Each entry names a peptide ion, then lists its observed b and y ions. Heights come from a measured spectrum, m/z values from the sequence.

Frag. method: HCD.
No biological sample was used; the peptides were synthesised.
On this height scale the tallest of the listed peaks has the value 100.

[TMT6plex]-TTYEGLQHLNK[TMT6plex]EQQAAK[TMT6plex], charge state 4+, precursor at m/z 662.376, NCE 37
1159.5945[4] b8
1022.5356[70] b7
962.0624[4] y13(2+)
937.0146[2] b12(2+)
903.5097[13] y6
894.4770[53] b6
877.0097[9] y11(2+)
812.9804[60] y10(2+)
781.3929[95] b5
774.4671[16] y5
772.7619[3] y16(3+)
744.4509[87] y9(2+)
734.0636[7] b15(3+)
724.3715[29] b4
710.3846[8] b14(3+)
693.8644[11] b10(2+)
687.9089[100] y8(2+)
667.6984[12] b13(3+)
646.4086[21] y4
641.7107[4] y13(3+)
636.8429[10] b9(2+)
630.8875[20] y7(2+)
625.0122[10] b12(3+)
595.3289[22] b3
581.9980[9] b11(3+)
580.3009[29] b8(2+)
542.3227[19] y10(3+)
518.3500[34] y3
447.3128[35] y2
432.2656[13] b2
376.2757[27] y1
331.2179[8] b1

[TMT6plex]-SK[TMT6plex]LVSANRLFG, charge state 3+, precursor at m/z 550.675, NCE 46
1158.7247[6] b7
976.5574[26] y9
886.6126[7] b4
863.4734[39] y8
787.5442[12] b3
764.4050[59] y7
677.3729[16] y6
674.4601[13] b2
667.4113[9] y10(2+)
606.3358[14] y5
579.8660[69] b7(2+)
522.8445[45] b6(2+)
492.2929[12] y4
487.3260[100] b5(2+)
443.8099[73] b4(2+)
394.2757[65] b3(2+)
337.7337[45] b2(2+)
317.2022[28] b1
223.1077[34] y2

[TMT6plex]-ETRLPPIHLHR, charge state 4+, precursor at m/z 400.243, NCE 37
1036.6353[5] b7
923.5512[1] b6
772.4576[6] y6
729.4457[2] b4
712.4222[15] b10(2+)
675.4049[5] y5
616.3616[5] b3
587.3507[9] b8(2+)
562.3209[31] y4
518.8213[31] b7(2+)
462.2792[63] b6(2+)
460.2605[5] b2
435.2589[5] y7(2+)
425.2619[59] y3
413.9193[1] y10(3+)
413.7528[30] b5(2+)
386.7325[5] y6(2+)
365.2265[100] b4(2+)
359.2128[13] b1
312.1779[40] y2
308.6844[77] b3(2+)
281.6641[15] y4(2+)
258.1574[2] y6(3+)
213.1346[3] y3(2+)
175.1190[55] y1
156.5926[5] y2(2+)

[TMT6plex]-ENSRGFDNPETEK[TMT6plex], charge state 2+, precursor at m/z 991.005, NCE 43
1149.5486[13] b8
1035.5057[100] b7
946.5043[29] y6
920.4788[12] b6
832.4614[35] y5
811.9022[6] y12(2+)
773.4103[6] b5
716.3889[18] b4
711.3647[4] y10(2+)
606.3660[27] y3
575.2780[6] b8(2+)
560.2878[13] b3
518.2565[16] b7(2+)
505.3183[24] y2
473.2557[18] b2
376.2757[59] y1
359.2128[33] b1

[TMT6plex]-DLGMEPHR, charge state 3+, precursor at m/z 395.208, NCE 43
646.3431[5] b4
538.2732[3] y4
515.3027[90] b3
458.2812[43] b2
409.2306[42] y3
345.1971[100] b1
312.1779[30] y2
205.1190[7] y3(2+)
175.1190[65] y1
156.5926[4] y2(2+)

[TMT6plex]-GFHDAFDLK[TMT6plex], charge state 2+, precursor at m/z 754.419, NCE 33
1221.6465[7] y8
1132.5625[11] b8
1074.5781[16] y7
1019.4784[59] b7
937.5192[27] y6
904.4515[12] b6
822.4922[61] y5
757.3831[15] b5
751.4551[19] y4
686.3459[90] b4
604.3867[16] y3
571.3190[20] b3
537.7927[5] y7(2+)
510.2429[5] b7(2+)
489.3598[100] y2
434.2601[30] b2
376.2757[36] y1
287.1917[13] b1

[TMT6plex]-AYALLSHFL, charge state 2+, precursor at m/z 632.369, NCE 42
848.5079[35] b6
761.4759[48] b5
648.3918[100] b4
535.3077[83] b3
503.2613[1] y4
493.2870[2] b7(2+)
464.2707[27] b2
416.2292[5] y3
301.2073[18] b1
279.1703[7] y2

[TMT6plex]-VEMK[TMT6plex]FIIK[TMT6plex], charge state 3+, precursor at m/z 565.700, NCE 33
749.5123[28] y4
683.9302[74] y7(2+)
660.4117[52] b7(2+)
619.4090[74] y6(2+)
603.8697[100] b6(2+)
602.4438[31] y3
589.3217[9] b3
553.8887[27] y5(2+)
547.3276[98] b5(2+)
489.3598[86] y2
473.7934[65] b4(2+)
458.2812[51] b2
376.2757[90] y1
329.2386[65] b1

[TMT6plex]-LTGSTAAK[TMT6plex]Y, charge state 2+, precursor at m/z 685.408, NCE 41
1027.5621[24] y8
926.5145[17] y7
869.4930[14] y6
831.4774[41] b7
760.4402[57] b6
689.4031[51] b5
681.4133[31] y4
610.3762[48] y3
588.3555[36] b4
539.3391[59] y2
501.3234[30] b3
444.3019[35] b2
343.2543[100] b1

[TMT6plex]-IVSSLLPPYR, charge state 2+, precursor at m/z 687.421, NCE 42
1031.5884[35] y9
932.5200[25] y8
845.4880[10] y7
842.5549[36] b6
758.4559[8] y6
729.4708[76] b5
645.3719[12] y5
616.3867[86] b4
532.2878[92] y4
529.3547[25] b3
442.3227[39] b2
435.2350[14] y3
343.2543[100] b1
338.1823[4] y2
175.1190[80] y1

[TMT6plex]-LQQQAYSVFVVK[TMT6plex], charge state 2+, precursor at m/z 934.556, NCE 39
1294.6993[13] b9
1147.6309[16] b8
1048.5625[17] b7
961.5305[25] b6
907.5814[15] y6
820.5494[12] y5
798.4671[40] b5
727.4300[30] b4
721.4810[35] y4
599.3714[19] b3
574.4125[25] y3
475.3441[48] y2
471.3128[48] b2
376.2757[100] y1
343.2543[51] b1

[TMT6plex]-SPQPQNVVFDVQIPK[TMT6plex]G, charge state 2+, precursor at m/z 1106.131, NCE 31
1895.0588[1] y15
1681.9111[9] b13
1669.9475[4] y13
1568.8270[7] b12
1444.8362[2] y11
1440.7684[3] b11
1341.7001[10] b10
1330.7932[2] y10
1231.7247[7] y9
1226.6731[4] b9
1132.6564[8] y8
1079.6046[10] b8
1068.6145[7] b15(2+)
985.5880[5] y7
980.5363[11] b7
948.0330[9] y15(2+)
881.4678[6] b6
870.5610[14] y6
835.4774[7] y13(2+)
771.4926[9] y5
767.4249[5] b5
643.4340[12] y4
542.3136[27] b3
530.3500[100] y3
317.2022[16] b1

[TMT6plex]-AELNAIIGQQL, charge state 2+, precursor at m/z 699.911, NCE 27
1139.6622[24] b9
1011.6036[18] b8
954.5822[70] b7
841.4981[100] b6
728.4140[38] b5
671.4086[2] y6
657.3769[9] b4
558.3246[19] y5
543.3340[3] b3
445.2405[13] y4
430.2499[2] b2
388.2191[5] y3
260.1605[42] y2
132.1019[1] y1

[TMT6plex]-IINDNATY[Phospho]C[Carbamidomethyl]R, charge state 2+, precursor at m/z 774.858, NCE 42
1374.5962[6] b9
1206.4609[9] y9
1093.3768[6] y8
979.3339[7] y7
971.5359[4] b7
870.4882[12] b6
864.3070[34] y6
799.4511[21] b5
750.2640[13] y5
685.4082[41] b4
679.2269[7] y4
578.1793[9] y3
570.3813[19] b3
456.3383[32] b2
343.2543[100] b1
335.1496[15] y2
175.1190[59] y1